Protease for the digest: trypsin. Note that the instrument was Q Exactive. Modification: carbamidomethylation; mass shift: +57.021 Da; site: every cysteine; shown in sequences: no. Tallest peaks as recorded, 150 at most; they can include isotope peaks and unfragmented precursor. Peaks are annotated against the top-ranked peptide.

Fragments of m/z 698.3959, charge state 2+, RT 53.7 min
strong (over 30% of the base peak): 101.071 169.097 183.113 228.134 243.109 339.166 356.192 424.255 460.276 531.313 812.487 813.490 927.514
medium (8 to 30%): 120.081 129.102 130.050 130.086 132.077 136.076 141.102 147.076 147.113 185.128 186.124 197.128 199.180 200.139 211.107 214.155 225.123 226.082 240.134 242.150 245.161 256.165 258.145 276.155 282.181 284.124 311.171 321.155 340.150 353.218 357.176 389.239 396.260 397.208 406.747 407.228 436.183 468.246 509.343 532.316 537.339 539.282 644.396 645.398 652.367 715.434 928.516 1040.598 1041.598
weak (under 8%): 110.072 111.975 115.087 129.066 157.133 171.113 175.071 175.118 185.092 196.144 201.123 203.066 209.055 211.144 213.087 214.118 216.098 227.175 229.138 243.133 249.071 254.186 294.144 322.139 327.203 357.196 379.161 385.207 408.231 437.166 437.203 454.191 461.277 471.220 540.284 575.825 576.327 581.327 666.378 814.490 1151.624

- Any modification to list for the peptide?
  No reportable modification.

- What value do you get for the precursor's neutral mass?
  By the relation M = (m/z − 1.00728) × 2, M is 1394.777 Da.

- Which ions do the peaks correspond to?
  147.113 is y1+ | 276.155 is y2+ | 389.239 is y3+ | 460.276 is y4+ | 531.313 is y5+ | 644.396 is y6+ | 715.434 is y7+ | 812.487 is y8+ | 406.747 is y8++ | 927.514 is y9+ | 1040.598 is y10+ | 228.134 is b2+ | 356.192 is b3+ | 129.102 is y1-H2O+ | 130.086 is y1-NH3+ | 258.145 is y2-H2O+ | 1151.624 is y11-NH3+ | 575.825 is y11-H2O++ | 211.107 is b2-NH3+ | 339.166 is b3-NH3+ | 200.139 is a2+ | 256.165 is AIA internal | 282.181 is PAI internal | 284.124 is DPA internal | 327.203 is AIAA internal | 353.218 is PAIA internal | 357.176 is QLD internal | 385.207 is AALE internal | 397.208 is LDPA internal | 424.255 is PAIAA internal | 471.220 is NQLD internal | 537.339 is PAIAAL internal | 101.071 is Q immonium | 229.138 is b2+ isotope | 357.196 is b3+ isotope | 461.277 is y4+ isotope | 532.316 is y5+ isotope | 576.327 is y11-H2O++ isotope | 645.398 is y6+ isotope | 813.490 is y8+ isotope | 814.490 is y8+ 2nd isotope | 928.516 is y9+ isotope | 1041.598 is y10+ isotope

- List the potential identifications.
  1. LNQLDPAIAALEK (99%)

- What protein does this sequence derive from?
  TPR repeat (Synpcc7942_0531, Q31QV6), residues 89 to 101 (other genes whose proteins hold it: 1).

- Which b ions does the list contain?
  b2 and b3.